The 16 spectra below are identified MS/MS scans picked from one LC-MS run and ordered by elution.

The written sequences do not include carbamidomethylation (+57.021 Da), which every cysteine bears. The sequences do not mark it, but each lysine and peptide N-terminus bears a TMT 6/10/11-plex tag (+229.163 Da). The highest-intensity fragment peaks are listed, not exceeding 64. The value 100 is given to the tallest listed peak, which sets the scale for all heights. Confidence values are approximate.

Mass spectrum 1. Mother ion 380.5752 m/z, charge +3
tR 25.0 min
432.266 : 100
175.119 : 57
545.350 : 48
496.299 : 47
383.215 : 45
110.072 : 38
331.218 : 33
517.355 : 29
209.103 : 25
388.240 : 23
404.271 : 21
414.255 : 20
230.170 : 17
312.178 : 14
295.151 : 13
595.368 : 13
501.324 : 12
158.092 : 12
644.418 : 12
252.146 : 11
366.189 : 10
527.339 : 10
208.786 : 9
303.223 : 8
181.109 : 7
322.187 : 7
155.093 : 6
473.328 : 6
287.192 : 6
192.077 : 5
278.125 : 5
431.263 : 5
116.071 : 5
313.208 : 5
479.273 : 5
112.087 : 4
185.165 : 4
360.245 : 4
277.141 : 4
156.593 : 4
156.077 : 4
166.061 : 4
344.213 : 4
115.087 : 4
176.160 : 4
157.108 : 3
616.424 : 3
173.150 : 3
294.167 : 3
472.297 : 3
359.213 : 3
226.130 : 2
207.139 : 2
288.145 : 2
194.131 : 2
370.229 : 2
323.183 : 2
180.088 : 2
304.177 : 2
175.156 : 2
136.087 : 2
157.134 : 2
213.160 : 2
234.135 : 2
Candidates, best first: {"TTIVIAHR": "99%"}
Monoisotopic mass: 1138.7025 Da
Bonds covered: 7 of 7
Marked peaks:
  110.072 immonium H
  112.087 immonium R-NH3
  156.593 y2^2
  157.108 y1-H2O
  158.092 y1-NH3
  175.119 y1
  181.109 int AH-CO
  185.165 int IV-CO
  209.103 int AH
  213.160 int IV
  230.170 cleaved tag
  294.167 y2-H2O
  295.151 y2-NH3
  303.223 a1
  312.178 y2
  322.187 int IAH
  331.218 b1
  366.189 y3-NH3
  383.215 y3
  404.271 a2
  414.255 b2-H2O
  432.266 b2
  479.273 y4-NH3
  496.299 y4
  517.355 a3
  527.339 b3-H2O
  545.350 b3
  595.368 y5
  616.424 a4
  644.418 b4

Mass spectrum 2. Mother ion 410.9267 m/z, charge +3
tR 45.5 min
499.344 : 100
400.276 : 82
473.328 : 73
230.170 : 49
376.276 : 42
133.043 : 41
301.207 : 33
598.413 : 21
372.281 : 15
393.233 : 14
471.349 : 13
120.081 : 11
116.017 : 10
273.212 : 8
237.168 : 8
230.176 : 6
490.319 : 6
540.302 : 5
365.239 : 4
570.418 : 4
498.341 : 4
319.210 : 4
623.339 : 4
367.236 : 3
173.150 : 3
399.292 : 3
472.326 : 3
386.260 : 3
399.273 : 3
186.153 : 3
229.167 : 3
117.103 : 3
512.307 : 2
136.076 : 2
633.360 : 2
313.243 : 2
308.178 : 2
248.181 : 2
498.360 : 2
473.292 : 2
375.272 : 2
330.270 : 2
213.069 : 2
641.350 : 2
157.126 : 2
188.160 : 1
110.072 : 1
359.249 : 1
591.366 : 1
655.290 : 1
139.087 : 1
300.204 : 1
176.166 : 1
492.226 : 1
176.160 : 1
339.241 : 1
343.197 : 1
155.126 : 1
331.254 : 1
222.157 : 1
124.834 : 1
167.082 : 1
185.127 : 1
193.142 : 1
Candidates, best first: {"AVVVCPK": "99%"}
Monoisotopic mass: 1229.7572 Da
Bonds covered: 6 of 6
Marked peaks:
  133.043 immonium C(cam)
  230.170 cleaved tag
  237.168 y2^2
  273.212 a1
  301.207 b1
  359.249 y1-NH3
  372.281 a2
  376.276 y1
  400.276 b2
  471.349 a3
  473.328 y2
  499.344 b3
  570.418 a4
  598.413 b4
  633.360 y3

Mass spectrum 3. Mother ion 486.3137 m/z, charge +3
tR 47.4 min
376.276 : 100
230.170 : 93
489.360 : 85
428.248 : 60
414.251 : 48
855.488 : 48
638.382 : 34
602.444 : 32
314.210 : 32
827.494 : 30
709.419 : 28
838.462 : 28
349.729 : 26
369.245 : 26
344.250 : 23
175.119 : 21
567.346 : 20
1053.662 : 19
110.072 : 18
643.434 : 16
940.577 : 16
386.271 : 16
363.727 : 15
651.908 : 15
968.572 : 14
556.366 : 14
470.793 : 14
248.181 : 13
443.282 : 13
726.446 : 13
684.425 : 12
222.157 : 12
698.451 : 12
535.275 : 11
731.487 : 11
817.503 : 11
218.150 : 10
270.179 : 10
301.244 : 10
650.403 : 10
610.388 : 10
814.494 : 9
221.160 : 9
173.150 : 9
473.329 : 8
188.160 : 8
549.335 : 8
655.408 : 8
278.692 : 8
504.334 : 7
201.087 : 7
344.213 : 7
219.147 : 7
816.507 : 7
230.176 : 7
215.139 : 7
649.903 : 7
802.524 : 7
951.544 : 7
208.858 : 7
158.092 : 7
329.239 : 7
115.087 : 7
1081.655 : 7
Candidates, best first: {"RPTAAELLK": "99%"}
Monoisotopic mass: 1455.9179 Da
Bonds covered: 6 of 8
Marked peaks:
  201.087 int AE
  230.170 cleaved tag
  363.727 b5^2
  376.276 y1
  386.271 b1
  428.248 b6^2
  489.360 y2
  567.346 b3-NH3
  602.444 y3
  638.382 b4-NH3
  655.408 b4
  698.451 a5
  709.419 b5-NH3
  726.446 b5
  731.487 y4
  802.524 y5
  827.494 a6
  838.462 b6-NH3
  855.488 b6
  940.577 a7
  951.544 b7-NH3
  968.572 b7
  1053.662 a8
  1081.655 b8

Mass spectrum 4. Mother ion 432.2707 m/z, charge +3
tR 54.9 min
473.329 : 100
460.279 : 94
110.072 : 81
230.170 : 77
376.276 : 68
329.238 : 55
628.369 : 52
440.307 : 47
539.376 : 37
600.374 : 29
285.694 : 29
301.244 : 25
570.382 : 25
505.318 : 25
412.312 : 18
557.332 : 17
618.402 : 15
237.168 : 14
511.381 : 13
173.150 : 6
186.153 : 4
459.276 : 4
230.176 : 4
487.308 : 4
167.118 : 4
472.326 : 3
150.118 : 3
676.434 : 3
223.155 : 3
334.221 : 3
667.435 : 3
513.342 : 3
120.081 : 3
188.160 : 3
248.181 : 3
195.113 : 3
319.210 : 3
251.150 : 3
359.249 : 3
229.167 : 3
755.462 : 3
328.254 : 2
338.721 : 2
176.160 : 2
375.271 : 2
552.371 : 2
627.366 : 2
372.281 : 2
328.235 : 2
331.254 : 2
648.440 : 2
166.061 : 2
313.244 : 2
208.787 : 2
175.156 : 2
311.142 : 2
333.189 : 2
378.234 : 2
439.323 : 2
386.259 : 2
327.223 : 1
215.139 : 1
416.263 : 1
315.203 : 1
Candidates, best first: {"VMPAPPPK": "99%"}
Monoisotopic mass: 1293.7885 Da
Bonds covered: 7 of 7
Marked peaks:
  167.118 int PP-CO
  195.113 int PP
  230.170 cleaved tag
  237.168 y2^2
  285.694 y3^2
  301.244 a1
  329.238 b1
  334.221 y4^2
  359.249 y1-NH3
  376.276 y1
  460.279 b2
  473.329 y2
  552.371 y3-H2O
  557.332 b3
  570.382 y3
  600.374 a4
  628.369 b4
  667.435 y4

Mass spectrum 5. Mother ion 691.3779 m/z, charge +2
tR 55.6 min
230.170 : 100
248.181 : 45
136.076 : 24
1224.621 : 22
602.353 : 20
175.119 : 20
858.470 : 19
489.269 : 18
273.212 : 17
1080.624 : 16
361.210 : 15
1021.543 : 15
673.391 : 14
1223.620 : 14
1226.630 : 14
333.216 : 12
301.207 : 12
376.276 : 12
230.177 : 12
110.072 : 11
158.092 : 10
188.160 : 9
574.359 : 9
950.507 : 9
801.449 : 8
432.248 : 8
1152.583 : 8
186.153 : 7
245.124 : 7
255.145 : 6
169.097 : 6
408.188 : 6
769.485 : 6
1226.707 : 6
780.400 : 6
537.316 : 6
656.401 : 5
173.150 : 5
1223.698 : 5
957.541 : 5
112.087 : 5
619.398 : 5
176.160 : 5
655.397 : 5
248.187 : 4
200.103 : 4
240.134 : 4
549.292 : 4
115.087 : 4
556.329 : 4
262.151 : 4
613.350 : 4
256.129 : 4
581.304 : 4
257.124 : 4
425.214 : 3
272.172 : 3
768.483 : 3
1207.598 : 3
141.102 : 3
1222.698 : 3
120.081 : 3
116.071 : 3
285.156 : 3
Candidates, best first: {"MAGIAQGVYSR": "99%"}
Monoisotopic mass: 1380.7387 Da
Bonds covered: 10 of 10
Marked peaks:
  112.087 immonium R-NH3
  136.076 immonium Y
  158.092 y1-NH3
  175.119 y1
  230.170 cleaved tag
  245.124 y2-NH3
  257.124 int AQG
  262.151 y2
  285.156 int QGV
  333.216 a1
  361.210 b1
  408.188 y3-NH3
  425.214 y3
  432.248 b2
  489.269 b3
  574.359 a4
  581.304 y5
  602.353 b4
  673.391 b5
  780.400 y7
  801.449 b6
  858.470 b7
  950.507 y9
  957.541 b8
  1021.543 y10

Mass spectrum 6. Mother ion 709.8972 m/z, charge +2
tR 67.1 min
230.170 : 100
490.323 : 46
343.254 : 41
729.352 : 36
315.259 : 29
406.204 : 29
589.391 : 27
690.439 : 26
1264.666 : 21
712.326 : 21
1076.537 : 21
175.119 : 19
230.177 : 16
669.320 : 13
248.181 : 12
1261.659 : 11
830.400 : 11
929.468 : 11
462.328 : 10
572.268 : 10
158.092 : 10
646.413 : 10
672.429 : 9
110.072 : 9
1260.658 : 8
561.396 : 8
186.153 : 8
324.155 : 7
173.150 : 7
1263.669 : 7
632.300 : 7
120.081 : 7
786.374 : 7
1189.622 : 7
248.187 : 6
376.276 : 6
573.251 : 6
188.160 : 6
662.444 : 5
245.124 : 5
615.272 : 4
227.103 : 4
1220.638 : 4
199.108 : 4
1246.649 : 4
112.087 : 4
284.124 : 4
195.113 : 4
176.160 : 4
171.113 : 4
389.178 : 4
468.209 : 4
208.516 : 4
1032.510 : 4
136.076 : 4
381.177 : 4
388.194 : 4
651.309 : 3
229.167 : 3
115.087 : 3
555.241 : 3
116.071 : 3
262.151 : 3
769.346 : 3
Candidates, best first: {"LFVTPPEGSSR": "99%"}
Monoisotopic mass: 1417.7768 Da
Bonds covered: 8 of 10
Marked peaks:
  112.087 immonium R-NH3
  120.081 immonium F
  158.092 y1-NH3
  171.113 int TP-CO
  175.119 y1
  195.113 int PP
  199.108 int TP
  227.103 int PE
  230.170 cleaved tag
  245.124 y2-NH3
  262.151 y2
  284.124 int PEG
  315.259 a1
  324.155 int PPE
  343.254 b1
  381.177 int PPEG
  388.194 y4-H2O
  389.178 y4-NH3
  406.204 y4
  462.328 a2
  468.209 int PPEGS
  490.323 b2
  555.241 int PPEGSS
  561.396 a3
  589.391 b3
  615.272 y6-NH3
  632.300 y6
  662.444 a4
  672.429 b4-H2O
  690.439 b4
  712.326 y7-NH3
  729.352 y7
  830.400 y8
  929.468 y9
  1076.537 y10

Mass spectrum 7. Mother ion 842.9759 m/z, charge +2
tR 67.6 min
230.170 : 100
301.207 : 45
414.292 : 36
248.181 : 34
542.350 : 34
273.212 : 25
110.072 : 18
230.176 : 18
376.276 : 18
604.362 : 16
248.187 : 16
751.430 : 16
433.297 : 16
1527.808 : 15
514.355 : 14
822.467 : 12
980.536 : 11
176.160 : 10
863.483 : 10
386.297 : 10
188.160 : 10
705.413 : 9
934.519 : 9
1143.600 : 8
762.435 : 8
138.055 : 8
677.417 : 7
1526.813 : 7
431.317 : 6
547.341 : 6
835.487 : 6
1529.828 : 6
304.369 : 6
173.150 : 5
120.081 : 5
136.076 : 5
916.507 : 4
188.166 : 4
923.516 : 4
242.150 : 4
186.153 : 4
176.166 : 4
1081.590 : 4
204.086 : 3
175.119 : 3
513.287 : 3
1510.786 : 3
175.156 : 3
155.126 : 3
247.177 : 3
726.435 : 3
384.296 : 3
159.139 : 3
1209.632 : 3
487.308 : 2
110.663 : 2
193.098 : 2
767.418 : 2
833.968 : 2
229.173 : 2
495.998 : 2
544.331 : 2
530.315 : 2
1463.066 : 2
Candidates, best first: {"ALQYGTAFGNGK": "99%"}
Monoisotopic mass: 1683.9350 Da
Bonds covered: 11 of 11
Marked peaks:
  120.081 immonium F
  136.076 immonium Y
  230.170 cleaved tag
  242.150 int LQ
  273.212 a1
  301.207 b1
  376.276 y1
  386.297 a2
  414.292 b2
  433.297 y2
  514.355 a3
  530.315 y3-NH3
  542.350 b3
  547.341 y3
  604.362 y4
  677.417 a4
  705.413 b4
  751.430 y5
  762.435 b5
  822.467 y6
  833.968 precursor-H2O^2
  835.487 a6
  863.483 b6
  916.507 b7-H2O
  923.516 y7
  934.519 b7
  980.536 y8
  1081.590 b8
  1143.600 y9

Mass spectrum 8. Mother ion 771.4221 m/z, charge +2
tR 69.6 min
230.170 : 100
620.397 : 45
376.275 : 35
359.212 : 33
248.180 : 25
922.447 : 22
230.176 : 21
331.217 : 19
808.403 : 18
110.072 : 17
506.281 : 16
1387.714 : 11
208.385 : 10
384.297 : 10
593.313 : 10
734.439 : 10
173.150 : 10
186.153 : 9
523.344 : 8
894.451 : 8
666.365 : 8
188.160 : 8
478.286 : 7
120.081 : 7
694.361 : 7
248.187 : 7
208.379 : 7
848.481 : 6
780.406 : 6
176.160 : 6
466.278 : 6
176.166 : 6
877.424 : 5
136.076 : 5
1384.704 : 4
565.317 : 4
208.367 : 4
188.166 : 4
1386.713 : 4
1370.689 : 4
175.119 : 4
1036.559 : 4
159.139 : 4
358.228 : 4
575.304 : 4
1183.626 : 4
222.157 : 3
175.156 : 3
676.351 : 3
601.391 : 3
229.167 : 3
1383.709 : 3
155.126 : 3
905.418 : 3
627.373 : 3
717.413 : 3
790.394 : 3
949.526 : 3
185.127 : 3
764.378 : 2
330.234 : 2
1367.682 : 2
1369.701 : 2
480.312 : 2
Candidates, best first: {"EFSTNNPFK": "99%"}
Monoisotopic mass: 1540.8291 Da
Bonds covered: 8 of 8
Marked peaks:
  120.081 immonium F
  230.170 cleaved tag
  331.217 a1
  359.212 b1
  376.275 y1
  478.286 a2
  506.281 b2
  523.344 y2
  565.317 a3
  575.304 b3-H2O
  593.313 b3
  620.397 y3
  666.365 a4
  676.351 b4-H2O
  694.361 b4
  717.413 y4-NH3
  734.439 y4
  780.406 a5
  790.394 b5-H2O
  808.403 b5
  848.481 y5
  894.451 a6
  905.418 b6-NH3
  922.447 b6
  949.526 y6
  1036.559 y7
  1183.626 y8

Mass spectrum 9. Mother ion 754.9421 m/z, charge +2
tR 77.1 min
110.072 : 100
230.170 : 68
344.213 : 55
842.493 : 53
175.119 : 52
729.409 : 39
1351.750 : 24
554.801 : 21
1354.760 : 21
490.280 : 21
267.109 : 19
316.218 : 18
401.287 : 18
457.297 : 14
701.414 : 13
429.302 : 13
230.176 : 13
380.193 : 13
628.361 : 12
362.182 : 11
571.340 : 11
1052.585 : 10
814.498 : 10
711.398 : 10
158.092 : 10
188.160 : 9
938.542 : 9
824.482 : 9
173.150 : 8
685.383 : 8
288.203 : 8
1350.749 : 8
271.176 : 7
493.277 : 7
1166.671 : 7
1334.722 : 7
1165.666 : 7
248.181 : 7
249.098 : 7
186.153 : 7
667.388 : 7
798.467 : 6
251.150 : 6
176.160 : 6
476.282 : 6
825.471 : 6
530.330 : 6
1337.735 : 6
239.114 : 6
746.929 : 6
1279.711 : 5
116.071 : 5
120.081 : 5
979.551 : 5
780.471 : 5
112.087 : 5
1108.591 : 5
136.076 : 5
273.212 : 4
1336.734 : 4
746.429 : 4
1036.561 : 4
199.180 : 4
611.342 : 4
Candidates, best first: {"NLNGTLHELLR": "99%"}
Monoisotopic mass: 1507.8674 Da
Bonds covered: 10 of 10
Marked peaks:
  110.072 immonium H
  112.087 immonium R-NH3
  158.092 y1-NH3
  175.119 y1
  230.170 cleaved tag
  239.114 int HE-CO
  249.098 int HE-H2O
  251.150 int LH
  267.109 int HE
  271.176 y2-NH3
  288.203 y2
  316.218 a1
  344.213 b1
  362.182 int LHE-H2O
  380.193 int LHE
  401.287 y3
  429.302 a2
  457.297 b2
  490.280 b7^2
  493.277 int LHEL
  530.330 y4
  554.801 b8^2
  571.340 b3
  611.342 b9^2
  628.361 b4
  667.388 y5
  701.414 a5
  711.398 b5-H2O
  729.409 b5
  746.429 precursor-NH3^2
  746.929 precursor-NH3^2 M+1
  780.471 y6
  814.498 a6
  824.482 b6-H2O
  825.471 b6-NH3
  842.493 b6
  938.542 y8
  979.551 b7
  1052.585 y9
  1108.591 b8
  1165.666 y10
  1166.671 y10 M+1

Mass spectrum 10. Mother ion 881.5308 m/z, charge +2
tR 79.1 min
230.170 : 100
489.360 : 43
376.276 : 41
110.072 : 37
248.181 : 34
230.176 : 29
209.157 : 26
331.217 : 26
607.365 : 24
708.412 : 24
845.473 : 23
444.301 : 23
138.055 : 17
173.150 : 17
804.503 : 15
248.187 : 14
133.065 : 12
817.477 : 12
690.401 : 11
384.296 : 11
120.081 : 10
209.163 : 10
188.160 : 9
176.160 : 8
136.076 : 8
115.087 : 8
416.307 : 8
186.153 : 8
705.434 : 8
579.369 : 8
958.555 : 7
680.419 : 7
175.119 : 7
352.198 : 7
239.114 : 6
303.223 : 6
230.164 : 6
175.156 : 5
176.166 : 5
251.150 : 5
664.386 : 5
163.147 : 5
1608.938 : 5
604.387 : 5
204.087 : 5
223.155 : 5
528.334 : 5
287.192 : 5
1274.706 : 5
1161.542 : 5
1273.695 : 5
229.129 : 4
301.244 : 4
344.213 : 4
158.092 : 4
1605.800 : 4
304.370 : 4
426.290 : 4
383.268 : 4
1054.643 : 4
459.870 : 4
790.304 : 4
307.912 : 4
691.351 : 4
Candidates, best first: {"TLYTHIVTDIK": "99%"}
Monoisotopic mass: 1761.0442 Da
Bonds covered: 10 of 10
Marked peaks:
  110.072 immonium H
  136.076 immonium Y
  223.155 int HI-CO
  230.170 cleaved tag
  239.114 int TH
  251.150 int HI
  303.223 a1
  331.217 b1
  352.198 int THI
  376.276 y1
  416.307 a2
  426.290 b2-H2O
  444.301 b2
  489.360 y2
  579.369 a3
  604.387 y3
  607.365 b3
  680.419 a4
  690.401 b4-H2O
  705.434 y4
  708.412 b4
  804.503 y5
  817.477 a5
  845.473 b5
  958.555 b6
  1054.643 y7
  1273.695 b9
  1274.706 b9 M+1

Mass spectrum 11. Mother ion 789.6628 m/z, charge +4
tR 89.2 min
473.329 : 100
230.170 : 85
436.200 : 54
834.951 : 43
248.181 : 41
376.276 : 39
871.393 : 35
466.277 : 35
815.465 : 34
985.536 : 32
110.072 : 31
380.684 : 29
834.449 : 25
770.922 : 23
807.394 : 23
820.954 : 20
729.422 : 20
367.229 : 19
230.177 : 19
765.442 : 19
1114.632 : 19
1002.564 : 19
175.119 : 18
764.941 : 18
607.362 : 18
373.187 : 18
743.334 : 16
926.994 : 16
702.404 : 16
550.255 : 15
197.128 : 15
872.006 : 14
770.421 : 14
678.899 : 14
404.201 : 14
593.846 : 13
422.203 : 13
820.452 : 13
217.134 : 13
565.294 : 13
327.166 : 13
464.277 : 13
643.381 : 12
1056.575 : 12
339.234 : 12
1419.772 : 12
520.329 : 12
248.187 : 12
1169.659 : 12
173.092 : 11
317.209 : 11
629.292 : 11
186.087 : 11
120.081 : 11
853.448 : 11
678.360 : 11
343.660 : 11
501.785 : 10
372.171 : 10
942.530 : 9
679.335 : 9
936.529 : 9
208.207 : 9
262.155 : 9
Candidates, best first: {"HM(ox)DGGQIDGQEITATAVLAPWPRPPPR": "99%"}
Monoisotopic mass: 3154.6185 Da
Bonds covered: 17 of 26
Marked peaks:
  110.072 immonium H
  175.119 y1
  230.170 cleaved tag
  339.234 a1
  343.660 b4^2
  367.229 b1
  372.171 b5^2
  436.200 b6^2
  466.277 y4
  501.785 y8^2
  550.255 b8^2
  565.294 b3-CH4SO
  593.846 y10^2
  629.292 b3
  643.381 y11^2
  678.899 y12^2
  679.335 b5-CH4SO
  702.404 y6-NH3
  729.422 y13^2
  743.334 b5
  764.941 y14^2
  765.442 y14^2 M+1
  807.394 b6-CH4SO
  815.465 y15^2
  871.393 b6
  872.006 y16^2
  936.529 y17^2
  985.536 y8-NH3
  1002.564 y8
  1056.575 y9-NH3
  1169.659 y10-NH3

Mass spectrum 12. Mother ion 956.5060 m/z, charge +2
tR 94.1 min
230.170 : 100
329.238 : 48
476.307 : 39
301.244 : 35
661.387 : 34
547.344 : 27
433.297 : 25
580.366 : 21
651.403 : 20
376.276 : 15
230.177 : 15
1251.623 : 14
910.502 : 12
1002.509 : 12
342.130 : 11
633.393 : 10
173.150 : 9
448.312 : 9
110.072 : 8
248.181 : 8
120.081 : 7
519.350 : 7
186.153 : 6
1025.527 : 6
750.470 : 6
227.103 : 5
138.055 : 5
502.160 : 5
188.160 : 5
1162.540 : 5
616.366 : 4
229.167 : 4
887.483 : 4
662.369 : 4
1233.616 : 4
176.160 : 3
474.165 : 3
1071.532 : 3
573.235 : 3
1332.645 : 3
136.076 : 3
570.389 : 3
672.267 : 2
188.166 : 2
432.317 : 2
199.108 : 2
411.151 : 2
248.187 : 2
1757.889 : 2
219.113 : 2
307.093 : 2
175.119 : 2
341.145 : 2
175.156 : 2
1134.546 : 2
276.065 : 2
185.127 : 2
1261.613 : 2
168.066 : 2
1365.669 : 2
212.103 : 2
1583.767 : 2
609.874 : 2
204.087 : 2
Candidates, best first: {"VFANPEDCVAFGK": "99%"}
Monoisotopic mass: 1910.9966 Da
Bonds covered: 11 of 12
Marked peaks:
  120.081 immonium F
  199.108 int PE-CO
  212.103 int NP
  219.113 int FA
  227.103 int PE
  230.170 cleaved tag
  276.065 int DC
  301.244 a1
  329.238 b1
  341.145 int NPE
  342.130 int PED
  376.276 y1
  433.297 y2
  448.312 a2
  476.307 b2
  502.160 int PEDC
  519.350 a3
  547.344 b3
  580.366 y3
  633.393 y4-H2O
  651.403 y4
  661.387 b4
  672.267 int PEDCVA
  750.470 y5
  887.483 b6
  910.502 y6
  1002.509 b7
  1025.527 y7
  1134.546 a8
  1162.540 b8
  1233.616 y9-H2O
  1251.623 y9
  1261.613 b9
  1332.645 b10
  1365.669 y10
  1583.767 y12

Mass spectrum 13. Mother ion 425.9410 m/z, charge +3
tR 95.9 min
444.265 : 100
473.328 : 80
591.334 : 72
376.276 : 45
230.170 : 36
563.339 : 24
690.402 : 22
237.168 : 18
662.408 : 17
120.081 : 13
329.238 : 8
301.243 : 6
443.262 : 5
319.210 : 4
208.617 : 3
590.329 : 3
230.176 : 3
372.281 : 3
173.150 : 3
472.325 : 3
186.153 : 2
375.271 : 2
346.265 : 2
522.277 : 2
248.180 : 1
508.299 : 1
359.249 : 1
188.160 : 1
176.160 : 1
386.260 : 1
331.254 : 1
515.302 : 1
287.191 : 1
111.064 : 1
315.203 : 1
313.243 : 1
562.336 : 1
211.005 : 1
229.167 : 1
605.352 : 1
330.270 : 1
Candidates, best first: {"VDFVIPK": "99%"}
Monoisotopic mass: 1274.8004 Da
Bonds covered: 6 of 6
Marked peaks:
  120.081 immonium F
  229.167 y4^3
  230.170 cleaved tag
  237.168 y2^2
  301.243 a1
  329.238 b1
  359.249 y1-NH3
  376.276 y1
  444.265 b2
  473.328 y2
  563.339 a3
  591.334 b3
  662.408 a4
  690.402 b4

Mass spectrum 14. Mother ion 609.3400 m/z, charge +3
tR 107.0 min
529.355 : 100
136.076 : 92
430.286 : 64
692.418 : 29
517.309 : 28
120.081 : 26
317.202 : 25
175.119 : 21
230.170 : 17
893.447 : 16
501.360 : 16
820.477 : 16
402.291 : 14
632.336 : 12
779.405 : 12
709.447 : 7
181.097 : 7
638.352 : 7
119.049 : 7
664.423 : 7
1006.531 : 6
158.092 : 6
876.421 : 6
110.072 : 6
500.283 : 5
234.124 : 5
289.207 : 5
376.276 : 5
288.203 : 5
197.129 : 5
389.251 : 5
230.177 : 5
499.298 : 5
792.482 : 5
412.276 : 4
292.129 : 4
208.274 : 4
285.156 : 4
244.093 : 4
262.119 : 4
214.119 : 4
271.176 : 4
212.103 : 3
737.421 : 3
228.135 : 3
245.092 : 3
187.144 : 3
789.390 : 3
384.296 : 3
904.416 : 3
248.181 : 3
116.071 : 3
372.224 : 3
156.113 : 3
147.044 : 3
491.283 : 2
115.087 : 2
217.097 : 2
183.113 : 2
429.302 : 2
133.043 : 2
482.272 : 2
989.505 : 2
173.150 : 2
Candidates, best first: {"SLVYQLNFDQTLR": "99%"}
Monoisotopic mass: 1824.9937 Da
Bonds covered: 12 of 12
Marked peaks:
  120.081 immonium F
  136.076 immonium Y
  158.092 y1-NH3
  175.119 y1
  228.135 int LN
  230.170 cleaved tag
  234.124 int NF-CO
  244.093 int DQ
  262.119 int NF
  271.176 y2-NH3
  288.203 y2
  289.207 a1
  292.129 int YQ
  317.202 b1
  372.224 y3-NH3
  389.251 y3
  402.291 a2
  412.276 b2-H2O
  430.286 b2
  499.298 y4-H2O
  500.283 y4-NH3
  501.360 a3
  517.309 y4
  529.355 b3
  632.336 y5
  664.423 a4
  692.418 b4
  779.405 y6
  792.482 a5
  820.477 b5
  876.421 y7-NH3
  893.447 y7
  989.505 y8-NH3
  1006.531 y8

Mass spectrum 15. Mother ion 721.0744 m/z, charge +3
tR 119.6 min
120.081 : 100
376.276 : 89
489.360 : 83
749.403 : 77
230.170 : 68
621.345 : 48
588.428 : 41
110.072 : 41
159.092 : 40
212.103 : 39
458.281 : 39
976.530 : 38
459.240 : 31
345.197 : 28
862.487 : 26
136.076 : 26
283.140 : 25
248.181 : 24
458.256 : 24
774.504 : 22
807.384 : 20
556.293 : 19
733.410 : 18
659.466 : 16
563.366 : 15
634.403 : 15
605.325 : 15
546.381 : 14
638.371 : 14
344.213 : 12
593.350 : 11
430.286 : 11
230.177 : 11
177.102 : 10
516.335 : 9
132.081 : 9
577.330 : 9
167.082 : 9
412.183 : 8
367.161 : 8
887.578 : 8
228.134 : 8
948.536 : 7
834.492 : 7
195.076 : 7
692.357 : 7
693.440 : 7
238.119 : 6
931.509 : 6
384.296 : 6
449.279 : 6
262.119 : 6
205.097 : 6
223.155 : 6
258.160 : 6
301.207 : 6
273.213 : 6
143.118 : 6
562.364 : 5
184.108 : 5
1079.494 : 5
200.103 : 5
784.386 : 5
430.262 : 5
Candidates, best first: {"DLYQLNPNAEWVIK": "99%"}
Monoisotopic mass: 2160.1985 Da
Bonds covered: 10 of 13
Marked peaks:
  136.076 immonium Y
  159.092 immonium W
  184.108 int NP-CO
  212.103 int NP
  228.134 int LN
  230.170 cleaved tag
  283.140 int PNA
  345.197 b1
  376.276 y1
  412.183 int PNAE
  430.286 a2
  458.281 b2
  489.360 y2
  588.428 y3
  593.350 y8^2
  621.345 b3
  749.403 b4
  774.504 y4
  834.492 a5
  862.487 b5
  948.536 a6
  976.530 b6

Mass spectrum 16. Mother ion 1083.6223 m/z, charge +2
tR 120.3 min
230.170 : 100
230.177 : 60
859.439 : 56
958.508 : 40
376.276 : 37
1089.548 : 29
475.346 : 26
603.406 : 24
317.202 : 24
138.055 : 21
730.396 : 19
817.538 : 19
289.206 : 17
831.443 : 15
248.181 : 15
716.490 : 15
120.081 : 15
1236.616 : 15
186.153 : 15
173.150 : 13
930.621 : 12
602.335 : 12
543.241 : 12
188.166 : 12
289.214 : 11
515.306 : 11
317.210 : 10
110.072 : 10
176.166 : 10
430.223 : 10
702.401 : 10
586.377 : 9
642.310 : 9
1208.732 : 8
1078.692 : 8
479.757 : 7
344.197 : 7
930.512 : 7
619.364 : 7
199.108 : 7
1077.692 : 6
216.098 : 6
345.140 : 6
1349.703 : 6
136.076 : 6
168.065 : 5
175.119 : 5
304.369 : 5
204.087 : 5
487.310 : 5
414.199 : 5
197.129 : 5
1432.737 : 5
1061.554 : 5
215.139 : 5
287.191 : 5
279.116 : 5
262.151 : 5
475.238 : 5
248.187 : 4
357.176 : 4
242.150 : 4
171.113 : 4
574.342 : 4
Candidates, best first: {"SPTSQEVMFLTIQVK": "99%"}
Monoisotopic mass: 2165.2172 Da
Bonds covered: 13 of 14
Marked peaks:
  120.081 immonium F
  171.113 int PT-CO
  197.129 int LT-H2O
  199.108 int PT
  215.139 int LT
  216.098 int SQ
  230.170 cleaved tag
  242.150 int IQ
  279.116 int MF
  289.206 a1
  317.202 b1
  345.140 int SQE
  357.176 int QEV
  376.276 y1
  414.199 int PTSQ
  475.346 y2
  487.310 a3
  515.306 b3
  543.241 int PTSQE
  574.342 a4
  586.377 y3-NH3
  602.335 b4
  603.406 y3
  642.310 int PTSQEV
  702.401 a5
  716.490 y4
  730.396 b5
  817.538 y5
  831.443 a6
  859.439 b6
  930.512 a7
  930.621 y6
  958.508 b7
  1061.554 a8
  1077.692 y7
  1078.692 y7 M+1
  1089.548 b8
  1208.732 y8
  1236.616 b9
  1349.703 b10
  1432.737 b11-H2O

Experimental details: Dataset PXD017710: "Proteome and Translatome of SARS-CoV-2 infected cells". Sample origin: Homo sapiens. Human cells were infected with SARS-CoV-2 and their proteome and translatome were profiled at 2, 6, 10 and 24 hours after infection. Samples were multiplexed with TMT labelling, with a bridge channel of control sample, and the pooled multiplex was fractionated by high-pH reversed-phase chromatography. Sample conditions: run type: fraction series; material: cells; fraction: 6. Proteolytic enzyme: trypsin. Data were collected with HCD fragmentation on Q Exactive HF.